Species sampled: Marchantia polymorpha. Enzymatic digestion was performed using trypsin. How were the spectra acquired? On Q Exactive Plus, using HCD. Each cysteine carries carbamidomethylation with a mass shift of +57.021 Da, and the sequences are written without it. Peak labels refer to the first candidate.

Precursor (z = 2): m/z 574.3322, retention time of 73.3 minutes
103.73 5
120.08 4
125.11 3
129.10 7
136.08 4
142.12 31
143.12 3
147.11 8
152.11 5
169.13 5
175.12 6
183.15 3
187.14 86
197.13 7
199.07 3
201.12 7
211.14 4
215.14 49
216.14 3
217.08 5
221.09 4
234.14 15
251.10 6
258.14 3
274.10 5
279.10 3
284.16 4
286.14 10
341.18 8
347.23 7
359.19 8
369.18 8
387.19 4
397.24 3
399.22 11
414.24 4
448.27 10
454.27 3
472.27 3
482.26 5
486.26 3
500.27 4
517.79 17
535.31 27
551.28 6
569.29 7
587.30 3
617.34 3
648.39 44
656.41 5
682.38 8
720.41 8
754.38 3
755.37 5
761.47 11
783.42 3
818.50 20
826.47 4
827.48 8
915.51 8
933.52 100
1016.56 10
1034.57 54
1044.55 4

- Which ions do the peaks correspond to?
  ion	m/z
y9+	933.52
a2+	187.14
y10+	1034.57
b2+	215.14
y6+	648.39
y5+	535.31
y8+	818.50
y10++	517.79
y2+	234.14
y7+	761.47
internal-N[Deamidated]GIL	399.22
y4+	448.27
internal-N[Deamidated]GI	286.14
y10-H2O+	1016.56
b7-H2O+	682.38
a4+	359.19
y1+	147.11
y9-H2O+	915.51
b4-H2O+	369.18
internal-LS	201.12
b2-H2O+	197.13
y3+	347.23
y1-H2O+	129.10
internal-TN[Deamidated]G	274.10
b5-H2O+	482.26
internal-TN[Deamidated]	217.08
b4+	387.19
b5+	500.27
y2-H2O+	216.14
a5+	472.27
b8-H2O+	783.42
internal-TN[Deamidated]-H2O	199.07

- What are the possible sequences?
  {"ITN[Deamidated]GILSTISK": "99%"}